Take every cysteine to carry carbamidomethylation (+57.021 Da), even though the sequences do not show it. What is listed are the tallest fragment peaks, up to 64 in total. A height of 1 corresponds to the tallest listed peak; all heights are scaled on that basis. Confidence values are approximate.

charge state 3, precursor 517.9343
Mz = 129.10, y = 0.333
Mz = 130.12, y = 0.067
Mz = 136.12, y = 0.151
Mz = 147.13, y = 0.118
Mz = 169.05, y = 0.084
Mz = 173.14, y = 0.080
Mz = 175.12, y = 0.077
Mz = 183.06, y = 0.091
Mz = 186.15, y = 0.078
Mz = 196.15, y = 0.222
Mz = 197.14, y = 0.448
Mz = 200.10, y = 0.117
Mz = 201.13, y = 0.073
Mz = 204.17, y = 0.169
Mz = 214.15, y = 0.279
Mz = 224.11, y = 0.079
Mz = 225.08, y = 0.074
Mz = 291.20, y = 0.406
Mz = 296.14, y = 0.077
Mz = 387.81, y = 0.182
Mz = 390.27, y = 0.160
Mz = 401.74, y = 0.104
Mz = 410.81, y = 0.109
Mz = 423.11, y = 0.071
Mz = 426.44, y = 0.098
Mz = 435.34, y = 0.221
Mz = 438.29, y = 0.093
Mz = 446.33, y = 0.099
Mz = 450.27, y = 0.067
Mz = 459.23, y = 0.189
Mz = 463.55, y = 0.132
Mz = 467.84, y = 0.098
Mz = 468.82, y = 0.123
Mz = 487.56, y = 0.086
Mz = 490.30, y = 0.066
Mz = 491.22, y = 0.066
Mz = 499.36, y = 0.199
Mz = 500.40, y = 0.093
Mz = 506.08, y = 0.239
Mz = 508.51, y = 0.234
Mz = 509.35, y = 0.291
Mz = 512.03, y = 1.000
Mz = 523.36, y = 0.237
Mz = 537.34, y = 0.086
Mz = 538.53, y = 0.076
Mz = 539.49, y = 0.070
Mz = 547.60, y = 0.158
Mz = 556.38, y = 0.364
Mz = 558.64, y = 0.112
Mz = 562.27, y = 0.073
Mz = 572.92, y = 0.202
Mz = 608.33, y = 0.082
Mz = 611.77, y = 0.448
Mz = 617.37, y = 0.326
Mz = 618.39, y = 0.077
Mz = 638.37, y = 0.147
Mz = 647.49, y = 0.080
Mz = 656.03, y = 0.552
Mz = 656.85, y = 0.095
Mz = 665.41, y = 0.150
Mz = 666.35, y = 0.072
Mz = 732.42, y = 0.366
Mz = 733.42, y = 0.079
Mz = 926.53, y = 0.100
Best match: QIAQNAGHDGAVVSGK
Conf.: very high, 99%
Alternatives: nothing close
Modifications: none
Molecular formula: C64H106N22O23
Theoretical neutral mass: 1550.7801 Da
Mass error: +0.6 ppm
Backbone bonds with an ion: 11 of 15
Measured neutral mass: 1550.781 Da
Peak labels:
Mz = 129.10, y = 0.333, id = y1-H2O
Mz = 130.12, y = 0.067, id = unassigned
Mz = 136.12, y = 0.151, id = unassigned
Mz = 147.13, y = 0.118, id = y1
Mz = 169.05, y = 0.084, id = unassigned
Mz = 173.14, y = 0.080, id = unassigned
Mz = 175.12, y = 0.077, id = unassigned
Mz = 183.06, y = 0.091, id = unassigned
Mz = 186.15, y = 0.078, id = y2-H2O
Mz = 196.15, y = 0.222, id = unassigned
Mz = 197.14, y = 0.448, id = unassigned
Mz = 200.10, y = 0.117, id = unassigned
Mz = 201.13, y = 0.073, id = unassigned
Mz = 204.17, y = 0.169, id = y2
Mz = 214.15, y = 0.279, id = a2
Mz = 224.11, y = 0.079, id = b2-H2O
Mz = 225.08, y = 0.074, id = unassigned
Mz = 291.20, y = 0.406, id = y3
Mz = 296.14, y = 0.077, id = b3-NH3
Mz = 387.81, y = 0.182, id = unassigned
Mz = 390.27, y = 0.160, id = y4
Mz = 401.74, y = 0.104, id = b8-H2O(2+)
Mz = 410.81, y = 0.109, id = b8(2+)
Mz = 423.11, y = 0.071, id = unassigned
Mz = 426.44, y = 0.098, id = y9-H2O(2+)
Mz = 435.34, y = 0.221, id = y9(2+)
Mz = 438.29, y = 0.093, id = unassigned
Mz = 446.33, y = 0.099, id = unassigned
Mz = 450.27, y = 0.067, id = unassigned
Mz = 459.23, y = 0.189, id = b9-H2O(2+)
Mz = 463.55, y = 0.132, id = unassigned
Mz = 467.84, y = 0.098, id = unassigned
Mz = 468.82, y = 0.123, id = unassigned
Mz = 487.56, y = 0.086, id = unassigned
Mz = 490.30, y = 0.066, id = y11-H2O(2+)
Mz = 491.22, y = 0.066, id = unassigned
Mz = 499.36, y = 0.199, id = y11(2+)
Mz = 500.40, y = 0.093, id = unassigned
Mz = 506.08, y = 0.239, id = unassigned
Mz = 508.51, y = 0.234, id = unassigned
Mz = 509.35, y = 0.291, id = unassigned
Mz = 512.03, y = 1.000, id = prec-H2O(3+)
Mz = 523.36, y = 0.237, id = b11-H2O(2+)
Mz = 537.34, y = 0.086, id = b5-H2O
Mz = 538.53, y = 0.076, id = unassigned
Mz = 539.49, y = 0.070, id = unassigned
Mz = 547.60, y = 0.158, id = unassigned
Mz = 556.38, y = 0.364, id = y12(2+)
Mz = 558.64, y = 0.112, id = unassigned
Mz = 562.27, y = 0.073, id = unassigned
Mz = 572.92, y = 0.202, id = b12-H2O(2+)
Mz = 608.33, y = 0.082, id = b6-H2O
Mz = 611.77, y = 0.448, id = unassigned
Mz = 617.37, y = 0.326, id = y7
Mz = 618.39, y = 0.077, id = y7 13C
Mz = 638.37, y = 0.147, id = unassigned
Mz = 647.49, y = 0.080, id = unassigned
Mz = 656.03, y = 0.552, id = y14(2+)
Mz = 656.85, y = 0.095, id = unassigned
Mz = 665.41, y = 0.150, id = b7-H2O
Mz = 666.35, y = 0.072, id = unassigned
Mz = 732.42, y = 0.366, id = y8
Mz = 733.42, y = 0.079, id = y8 13C
Mz = 926.53, y = 0.100, id = y10

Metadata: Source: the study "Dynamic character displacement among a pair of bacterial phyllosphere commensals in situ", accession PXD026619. The study's record names Rhizobium sp. Leaf68 and Sphingomonas sp. Leaf257. Proteolytic enzyme: trypsin. Tandem mass spectra were obtained on Orbitrap Fusion by means of HCD fragmentation. Fragment m/z values are accurate only to about 0.5.